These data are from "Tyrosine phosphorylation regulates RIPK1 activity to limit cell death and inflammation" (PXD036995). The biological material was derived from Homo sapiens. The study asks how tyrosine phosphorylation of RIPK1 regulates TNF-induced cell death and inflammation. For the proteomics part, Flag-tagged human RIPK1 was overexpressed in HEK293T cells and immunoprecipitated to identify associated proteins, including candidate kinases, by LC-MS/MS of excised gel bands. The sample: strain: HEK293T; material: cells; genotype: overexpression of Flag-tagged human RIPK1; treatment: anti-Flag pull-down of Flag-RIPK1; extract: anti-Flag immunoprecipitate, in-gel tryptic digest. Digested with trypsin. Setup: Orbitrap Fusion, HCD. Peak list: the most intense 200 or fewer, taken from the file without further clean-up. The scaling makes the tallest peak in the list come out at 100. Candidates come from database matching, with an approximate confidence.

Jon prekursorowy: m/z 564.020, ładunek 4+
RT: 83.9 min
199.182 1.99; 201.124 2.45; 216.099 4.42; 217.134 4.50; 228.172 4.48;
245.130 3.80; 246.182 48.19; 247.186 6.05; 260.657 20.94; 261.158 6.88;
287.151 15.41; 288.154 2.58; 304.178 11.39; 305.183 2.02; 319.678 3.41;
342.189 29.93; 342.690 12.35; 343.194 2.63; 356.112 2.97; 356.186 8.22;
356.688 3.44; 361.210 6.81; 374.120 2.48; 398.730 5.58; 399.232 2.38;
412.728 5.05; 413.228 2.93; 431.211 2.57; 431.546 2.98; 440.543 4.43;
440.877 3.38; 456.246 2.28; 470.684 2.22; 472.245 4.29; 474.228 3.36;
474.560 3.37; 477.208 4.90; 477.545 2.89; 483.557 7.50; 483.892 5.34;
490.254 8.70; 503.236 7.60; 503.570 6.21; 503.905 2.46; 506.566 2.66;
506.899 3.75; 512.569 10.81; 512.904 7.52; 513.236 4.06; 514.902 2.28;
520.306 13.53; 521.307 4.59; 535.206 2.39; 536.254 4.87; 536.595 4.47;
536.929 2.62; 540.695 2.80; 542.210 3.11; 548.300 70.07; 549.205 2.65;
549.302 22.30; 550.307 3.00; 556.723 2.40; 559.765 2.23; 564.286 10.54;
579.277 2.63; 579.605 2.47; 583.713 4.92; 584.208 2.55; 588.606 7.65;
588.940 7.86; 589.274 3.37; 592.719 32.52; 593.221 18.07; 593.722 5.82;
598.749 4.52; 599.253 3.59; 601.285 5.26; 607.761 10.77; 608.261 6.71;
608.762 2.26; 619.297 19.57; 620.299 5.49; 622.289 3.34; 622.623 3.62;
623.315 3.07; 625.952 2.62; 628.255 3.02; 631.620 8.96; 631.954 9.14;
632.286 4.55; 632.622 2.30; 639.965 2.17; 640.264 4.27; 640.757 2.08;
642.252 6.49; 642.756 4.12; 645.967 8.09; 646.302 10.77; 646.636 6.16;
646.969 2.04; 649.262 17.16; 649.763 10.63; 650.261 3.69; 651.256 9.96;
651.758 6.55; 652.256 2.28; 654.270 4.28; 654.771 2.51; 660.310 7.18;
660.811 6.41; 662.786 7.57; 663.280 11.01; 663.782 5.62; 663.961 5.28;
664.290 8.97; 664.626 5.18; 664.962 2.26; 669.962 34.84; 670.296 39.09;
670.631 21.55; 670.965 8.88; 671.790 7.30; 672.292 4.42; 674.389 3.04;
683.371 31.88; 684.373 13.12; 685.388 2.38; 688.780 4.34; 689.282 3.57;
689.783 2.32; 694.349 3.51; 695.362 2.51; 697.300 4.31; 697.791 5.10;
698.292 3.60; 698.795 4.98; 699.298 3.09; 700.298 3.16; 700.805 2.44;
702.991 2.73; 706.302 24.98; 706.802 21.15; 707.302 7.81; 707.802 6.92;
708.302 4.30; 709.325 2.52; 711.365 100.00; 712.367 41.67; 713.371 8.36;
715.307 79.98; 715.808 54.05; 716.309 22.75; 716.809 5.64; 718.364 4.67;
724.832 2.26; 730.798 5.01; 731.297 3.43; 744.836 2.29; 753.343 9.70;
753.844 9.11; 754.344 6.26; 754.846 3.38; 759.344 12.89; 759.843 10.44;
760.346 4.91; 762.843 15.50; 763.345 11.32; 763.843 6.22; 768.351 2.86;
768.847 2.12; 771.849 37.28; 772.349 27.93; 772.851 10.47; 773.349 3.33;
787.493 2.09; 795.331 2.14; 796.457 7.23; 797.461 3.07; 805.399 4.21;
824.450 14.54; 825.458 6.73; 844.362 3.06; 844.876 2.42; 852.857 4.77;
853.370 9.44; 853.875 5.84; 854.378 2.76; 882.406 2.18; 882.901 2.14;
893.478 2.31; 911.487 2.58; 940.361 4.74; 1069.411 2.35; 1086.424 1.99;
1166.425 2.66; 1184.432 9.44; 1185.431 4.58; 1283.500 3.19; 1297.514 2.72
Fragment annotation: 246.182 y2, 361.210 y3, 490.254 y4, 619.297 y5, 718.364 y6, 805.399 y7, 607.761 y10 2+, 671.790 y11 2+, 715.307 y12 2+, 771.849 y13 2+, 304.178 b2, 548.300 b4, 711.365 b5, 356.186 b5 2+, 824.450 b6, 412.728 b6 2+, 911.487 b7, 456.246 b7 2+, 660.310 b10 2+, 724.832 b11 2+, 768.351 b12 2+, 882.406 b14 2+, 228.172 y2-H2O, 472.245 y4-H2O, 601.285 y5-H2O, 662.786 y11-H2O 2+, 663.280 y11-NH3 2+, 706.302 y12-H2O 2+, 762.843 y13-H2O 2+, 844.876 y14-NH3 2+, 287.151 b2-NH3, 893.478 b7-H2O, 759.344 b12-H2O 2+, 520.306 a4, 683.371 a5, 796.457 a6, 559.765 p-NH3 4+, 201.124 internal LS, 216.099 internal SQ, 217.134 internal PF-CO, 245.130 internal PF, 356.112 internal EED-H2O, 374.120 internal EED, 247.186 y2 M+1, 288.154 b2-NH3 M+1, 305.183 b2 M+1, 356.688 b5 2+ M+1, 413.228 b6 2+ M+1, 521.307 a4 M+1, 549.302 b4 M+1, 550.307 b4 M+2, 608.261 y10 2+ M+1, 608.762 y10 2+ M+2, 620.299 y5 M+1, 660.811 b10 2+ M+1, 663.782 y11-NH3 2+ M+1, 664.290 y11-NH3 2+ M+2, 672.292 y11 2+ M+1, 684.373 a5 M+1, 706.802 y12-H2O 2+ M+1, 707.302 y12-H2O 2+ M+2, 707.802 y12-H2O 2+ M+3, 712.367 b5 M+1, 713.371 b5 M+2, 715.808 y12 2+ M+1, 716.309 y12 2+ M+2, 716.809 y12 2+ M+3, 759.843 b12-H2O 2+ M+1, 760.346 b12-H2O 2+ M+2, 763.345 y13-H2O 2+ M+1, 763.843 y13-H2O 2+ M+2, 768.847 b12 2+ M+1, 772.349 y13 2+ M+1, 772.851 y13 2+ M+2, 773.349 y13 2+ M+3, 797.461 a6 M+1, 825.458 b6 M+1, 882.901 b14 2+ M+1
Peptide: FRPFYLSQLEESVEEDVK with a potassium ion in place of a proton (+37.956 Da) (unlocalised)
Match probability: 90%
Alternative assignments: -
Protein match: Receptor-interacting serine/threonine-protein kinase 1 (RIPK1, Q13546)
Measured neutral mass: 2252.051 Da